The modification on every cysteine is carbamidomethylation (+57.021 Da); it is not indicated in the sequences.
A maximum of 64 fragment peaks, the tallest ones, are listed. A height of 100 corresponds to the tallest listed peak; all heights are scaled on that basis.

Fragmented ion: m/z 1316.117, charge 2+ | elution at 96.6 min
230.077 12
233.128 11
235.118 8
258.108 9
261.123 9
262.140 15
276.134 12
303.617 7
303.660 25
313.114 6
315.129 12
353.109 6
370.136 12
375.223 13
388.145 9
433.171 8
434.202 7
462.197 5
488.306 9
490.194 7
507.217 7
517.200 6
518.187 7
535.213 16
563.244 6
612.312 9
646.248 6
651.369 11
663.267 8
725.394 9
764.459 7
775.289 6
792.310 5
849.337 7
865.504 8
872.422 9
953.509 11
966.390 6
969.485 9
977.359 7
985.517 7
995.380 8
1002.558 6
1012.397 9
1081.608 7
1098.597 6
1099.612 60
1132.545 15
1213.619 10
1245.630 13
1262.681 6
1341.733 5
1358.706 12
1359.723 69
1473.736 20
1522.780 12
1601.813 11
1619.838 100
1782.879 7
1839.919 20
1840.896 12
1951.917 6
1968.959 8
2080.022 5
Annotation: y2 (262.140), y3 (375.223), y4 (488.306), y5 (651.369), y6 (764.459), y7 (865.504), y8 (1002.558), y9 (1099.612), y10 (1262.681), y11 (1359.723), y12 (1522.780), y13 (1619.838), y14 (1782.879), y15 (1839.919), y16 (1968.959), b2 (230.077), b4 (388.145), b5 (535.213), b6 (663.267), b7 (792.310), b8 (849.337), b9 (1012.397), y8-NH3 (985.517), y9-H2O (1081.608), y10-NH3 (1245.630), y11-H2O (1341.733), y13-H2O (1601.813), y16-NH3 (1951.917), y17-NH3 (2080.022), b3-H2O (313.114), b4-H2O (370.136), b5-H2O (517.200), b5-NH3 (518.187), b6-NH3 (646.248), b7-NH3 (775.289), b9-NH3 (995.380), a5 (507.217), internal YP-CO (233.128), internal PH (235.118), internal QE (258.108), internal YP (261.123), internal FQ (276.134), internal QEG (315.129), internal TGFQ (434.202), internal GFQE (462.197), internal PHTLY (612.312), internal PHTLYL (725.394)
Putative peptide: NDTGFQEGYPYPYPHTLYLLDK (high)
Formula: C124H171N27O37; Calculated mass: 2630.2329 Da; Intensity explained: 78%; Bond coverage: 18 of 21; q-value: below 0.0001; Protein: Large ribosomal subunit protein mL37 (MRPL37, Q9BZE1); Location: 275-296; Precursor neutral mass: 2630.219 Da; Residues whose order the peaks leave open: N1-D2, T3-G4, D21-K22

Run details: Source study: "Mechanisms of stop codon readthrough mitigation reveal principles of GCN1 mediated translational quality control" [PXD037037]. The study covers Caenorhabditis elegans and Homo sapiens. Protease for the digest: trypsin. Fragment spectra were generated by HCD and measured on Q Exactive HF.